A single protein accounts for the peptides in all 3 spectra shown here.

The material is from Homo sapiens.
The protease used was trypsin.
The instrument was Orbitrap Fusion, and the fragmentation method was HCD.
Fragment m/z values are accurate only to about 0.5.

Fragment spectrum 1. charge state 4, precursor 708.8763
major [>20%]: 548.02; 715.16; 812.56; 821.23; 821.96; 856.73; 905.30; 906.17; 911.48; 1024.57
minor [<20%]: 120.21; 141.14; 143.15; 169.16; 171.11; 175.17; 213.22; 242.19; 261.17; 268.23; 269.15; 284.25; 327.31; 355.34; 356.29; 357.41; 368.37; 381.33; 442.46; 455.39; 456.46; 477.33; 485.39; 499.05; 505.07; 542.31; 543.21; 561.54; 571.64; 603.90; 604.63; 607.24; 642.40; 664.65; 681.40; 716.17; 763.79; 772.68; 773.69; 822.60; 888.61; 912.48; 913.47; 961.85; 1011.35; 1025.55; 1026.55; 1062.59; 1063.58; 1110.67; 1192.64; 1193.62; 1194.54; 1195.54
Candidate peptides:
1. GLMELHMVLPAPDTDEKNGLNLLRR (confidence 99%)
Annotation:
143.15  a2
171.11  b2
175.17  y1
284.25  b3-H2O
542.31  y9 2+ or y14-NH3 3+
548.02  y14 3+
561.54  b10 2+
603.90  y16 3+
607.24  y10 2+
681.40  b6
715.16  y12 2+
772.68  y13 2+
821.23  y14 2+
856.73  y15 2+
888.61  y23 3+
905.30  y16 2+
911.48  b8
912.48  b8 isotope
961.85  y17 2+
1011.35  y18 2+
1024.57  b9
1025.55  b9 isotope
1192.64  b11
1193.62  b11 isotope

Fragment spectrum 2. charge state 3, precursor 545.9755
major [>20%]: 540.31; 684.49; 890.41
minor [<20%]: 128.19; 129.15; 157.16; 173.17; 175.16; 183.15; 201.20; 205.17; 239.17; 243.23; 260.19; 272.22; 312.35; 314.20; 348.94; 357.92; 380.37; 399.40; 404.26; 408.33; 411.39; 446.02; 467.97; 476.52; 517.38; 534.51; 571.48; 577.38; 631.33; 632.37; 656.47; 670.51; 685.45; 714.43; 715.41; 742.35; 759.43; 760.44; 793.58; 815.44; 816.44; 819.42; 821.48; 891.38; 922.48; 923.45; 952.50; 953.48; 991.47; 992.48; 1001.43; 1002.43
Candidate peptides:
1. RAVMLLHTHTITSR (confidence 99%)
Annotation:
129.15  a1
157.16  y1-H2O
175.16  y1
357.92  y6 2+
399.40  y7-H2O 2+
408.33  y7 2+
411.39  b7 2+
476.52  y4 or y8 2+
540.31  p-H2O 3+
571.48  b5
577.38  y5
656.47  a6
684.49  b6
685.45  b6 isotope
714.43  y6
715.41  y6 isotope
815.44  y7
816.44  y7 isotope
821.48  b7
922.48  b8
923.45  b8 isotope
952.50  y8
953.48  y8 isotope

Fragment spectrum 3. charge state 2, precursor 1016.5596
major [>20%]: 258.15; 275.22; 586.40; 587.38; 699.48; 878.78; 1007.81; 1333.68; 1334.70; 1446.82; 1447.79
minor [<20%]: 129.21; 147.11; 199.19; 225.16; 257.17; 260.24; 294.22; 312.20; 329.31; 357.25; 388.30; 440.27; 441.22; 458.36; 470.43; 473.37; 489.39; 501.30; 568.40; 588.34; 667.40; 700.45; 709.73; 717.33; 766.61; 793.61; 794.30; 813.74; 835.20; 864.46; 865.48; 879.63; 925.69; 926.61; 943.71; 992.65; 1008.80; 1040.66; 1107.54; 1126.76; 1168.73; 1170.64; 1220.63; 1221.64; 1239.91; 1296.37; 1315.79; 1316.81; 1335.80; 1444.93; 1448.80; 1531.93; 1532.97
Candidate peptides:
1. YLSHSEFKDLILPTIQK (confidence 99%)
Annotation:
129.21  y1-H2O
147.11  y1
257.17  y2-H2O
258.15  y2-NH3
275.22  y2
388.30  y3
473.37  a4
489.39  y4
501.30  b4
568.40  y5-H2O
586.40  y5
587.38  y5 isotope
588.34  b5
667.40  b11 2+
699.48  y6
700.45  y6 isotope
717.33  b6
766.61  y13 2+
835.20  y14 2+
864.46  b7
865.48  b7 isotope
878.78  y15 2+
925.69  y8
943.71  b16 2+
992.65  b8
1007.81  p-H2O 2+
1040.66  y9
1107.54  b9
1168.73  y10
1220.63  b10
1221.64  b10 isotope
1315.79  y11 or b11-H2O
1333.68  b11
1334.70  b11 isotope
1444.93  y12
1446.82  b12
1447.79  b12 isotope
1531.93  y13
1532.97  y13 isotope

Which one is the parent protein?
Stalled ribosome sensor GCN1 (GCN1, Q92616).